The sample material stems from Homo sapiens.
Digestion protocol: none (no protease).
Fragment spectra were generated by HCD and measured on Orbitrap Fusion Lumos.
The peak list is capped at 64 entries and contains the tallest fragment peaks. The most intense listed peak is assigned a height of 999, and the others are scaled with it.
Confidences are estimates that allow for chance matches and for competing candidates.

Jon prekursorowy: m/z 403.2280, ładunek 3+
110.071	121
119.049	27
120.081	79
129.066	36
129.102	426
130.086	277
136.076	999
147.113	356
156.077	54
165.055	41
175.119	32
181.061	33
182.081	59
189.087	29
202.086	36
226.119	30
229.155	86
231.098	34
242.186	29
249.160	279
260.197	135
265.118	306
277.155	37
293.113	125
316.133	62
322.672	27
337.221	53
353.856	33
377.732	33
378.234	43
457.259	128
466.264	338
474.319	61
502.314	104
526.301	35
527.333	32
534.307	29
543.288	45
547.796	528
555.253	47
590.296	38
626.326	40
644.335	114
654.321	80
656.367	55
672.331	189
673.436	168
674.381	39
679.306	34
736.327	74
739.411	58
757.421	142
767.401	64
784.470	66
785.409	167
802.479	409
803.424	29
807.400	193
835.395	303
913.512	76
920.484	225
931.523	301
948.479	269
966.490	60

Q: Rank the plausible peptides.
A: IYEETRGVLK (0.99)

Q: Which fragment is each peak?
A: 129.102 -> y1-H2O; 130.086 -> y1-NH3; 136.076 -> Imm-Y; 147.113 -> y1; 231.098 -> internal ET; 242.186 -> y2-H2O; 249.160 -> a2; 260.197 -> y2; 265.118 -> internal YE-CO; 277.155 -> b2; 293.113 -> internal YE; 337.221 -> y6²⁺; 457.259 -> y8-H2O²⁺; 466.264 -> y8²⁺; 547.796 -> y9²⁺; 673.436 -> y6; 784.470 -> y7-H2O; 802.479 -> y7; 913.512 -> y8-H2O; 920.484 -> a8; 931.523 -> y8; 948.479 -> b8

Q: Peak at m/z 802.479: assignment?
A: m/z 802.479 is due to y7, that is, the last 7 residues (ETRGVLK), charge 1+.

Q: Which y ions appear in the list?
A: y1, y2, y6, y7, y8 and y9.

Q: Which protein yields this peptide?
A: Histone H4 (H4C1, P62805), residues 51 to 60.

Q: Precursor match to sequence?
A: The calculated value is m/z 403.2276, and the resulting error is +1.1 ppm.